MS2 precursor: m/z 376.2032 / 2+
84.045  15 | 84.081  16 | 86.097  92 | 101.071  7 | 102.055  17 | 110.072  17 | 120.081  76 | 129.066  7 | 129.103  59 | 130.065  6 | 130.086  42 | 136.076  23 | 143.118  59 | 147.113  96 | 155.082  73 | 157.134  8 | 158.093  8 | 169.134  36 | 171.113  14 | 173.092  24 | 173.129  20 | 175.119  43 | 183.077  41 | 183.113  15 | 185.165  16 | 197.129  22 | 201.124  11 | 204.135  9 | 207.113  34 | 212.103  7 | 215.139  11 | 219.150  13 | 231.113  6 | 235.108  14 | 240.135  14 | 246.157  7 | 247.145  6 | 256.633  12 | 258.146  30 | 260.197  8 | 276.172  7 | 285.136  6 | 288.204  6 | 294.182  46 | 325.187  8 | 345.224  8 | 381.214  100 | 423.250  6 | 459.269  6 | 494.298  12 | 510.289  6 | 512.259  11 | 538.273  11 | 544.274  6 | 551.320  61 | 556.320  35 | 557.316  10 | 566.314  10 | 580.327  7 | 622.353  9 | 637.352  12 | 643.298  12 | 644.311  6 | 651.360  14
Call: EAGLSFK (prob. 0.99)
Modified residues: none | Cleavages seen: 6 of 6 | Protein's organism: Homo sapiens | Observed mass: 750.392 Da | Order not shown by the fragments: none
Peak assignments:
381.214	y3+
147.113	y1+
86.097	immonium L/I
120.081	immonium F
551.320	y5+
129.103	y1-H2O+
143.118	GL-CO internal
294.182	y2+
130.086	y1-NH3+
183.077	b2-H2O+
207.113	SF-CO internal
258.146	GLS internal
173.092	a2+
173.129	LS-CO internal
102.055	a1+
84.081	immonium K-NH3
183.113	LS-H2O internal
84.045	immonium E-H2O
171.113	GL internal
240.135	GLS-H2O internal
235.108	SF internal
494.298	y4+
201.124	LS internal
622.353	y6+
276.172	y2-H2O+
101.071	AG-CO internal
129.066	AG internal

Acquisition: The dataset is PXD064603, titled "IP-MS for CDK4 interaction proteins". The sample material stems from Homo sapiens. The sample: strain: HEK-293T; material: cells; genotype: Flag empty vector; treatment: anti-Flag immunoprecipitation; time: 48 h after transfection; extract: Flag M2-agarose pull-down, SDS-PAGE. The digest was prepared with trypsin. Instrument and fragmentation method: Orbitrap Fusion Lumos, HCD.